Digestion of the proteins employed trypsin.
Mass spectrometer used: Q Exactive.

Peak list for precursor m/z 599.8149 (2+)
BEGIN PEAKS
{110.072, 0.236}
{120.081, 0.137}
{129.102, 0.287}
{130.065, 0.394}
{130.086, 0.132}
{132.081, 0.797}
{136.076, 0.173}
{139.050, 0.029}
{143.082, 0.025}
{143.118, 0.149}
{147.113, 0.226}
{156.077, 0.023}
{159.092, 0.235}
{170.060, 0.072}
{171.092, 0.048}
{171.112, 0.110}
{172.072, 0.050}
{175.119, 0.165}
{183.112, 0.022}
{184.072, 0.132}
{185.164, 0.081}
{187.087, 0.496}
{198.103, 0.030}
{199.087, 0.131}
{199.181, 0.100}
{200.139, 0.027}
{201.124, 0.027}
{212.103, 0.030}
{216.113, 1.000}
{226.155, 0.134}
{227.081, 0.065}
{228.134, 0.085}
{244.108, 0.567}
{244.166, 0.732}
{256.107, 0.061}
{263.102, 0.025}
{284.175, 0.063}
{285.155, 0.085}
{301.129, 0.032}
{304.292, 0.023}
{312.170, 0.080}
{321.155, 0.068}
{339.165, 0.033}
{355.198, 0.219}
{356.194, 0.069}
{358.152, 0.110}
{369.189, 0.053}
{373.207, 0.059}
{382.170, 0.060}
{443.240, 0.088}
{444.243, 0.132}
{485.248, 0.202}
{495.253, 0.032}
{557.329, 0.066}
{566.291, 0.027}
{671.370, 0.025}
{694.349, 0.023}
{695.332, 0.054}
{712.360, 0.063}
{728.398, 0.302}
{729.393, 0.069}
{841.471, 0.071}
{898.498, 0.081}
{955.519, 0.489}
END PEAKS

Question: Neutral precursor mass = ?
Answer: Multiplying (m/z − 1.00728) by 2 gives a neutral mass of 1197.615 Da.

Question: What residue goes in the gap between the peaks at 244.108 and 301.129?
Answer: For a gap of 57.021, the match is glycine (G), with residue mass 57.021.

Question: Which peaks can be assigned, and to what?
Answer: y1 +K (147.113) | y2 +P (244.166) | y3 +E (373.207) | y4 +A (444.243) | y5 +L (557.329) | y6 +N (671.370) | y7 +G (728.398) | y8 +L (841.471) | y9 +G (898.498) | y10 +G (955.519) | b2 +GW (244.108) | b3 +G (301.129) | b4 +G (358.152) | y1-H2O (129.102) | y1-NH3 (130.086) | y2-H2O (226.155) | y3-H2O (355.198) | a2 (216.113) | internal GL-CO (143.118) | internal GL (171.112) | internal GN (172.072) | internal NL-CO (200.139) | internal NL (228.134) | internal LGN (285.155) | internal GNLA (356.194) | imm W (159.092)

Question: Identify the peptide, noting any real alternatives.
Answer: GWGGLGNLAEPK
Estimated confidence: 0.99

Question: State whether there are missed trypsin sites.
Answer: No, none.

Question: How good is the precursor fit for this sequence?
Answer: Calculated m/z: 599.8144; error: +0.9 ppm.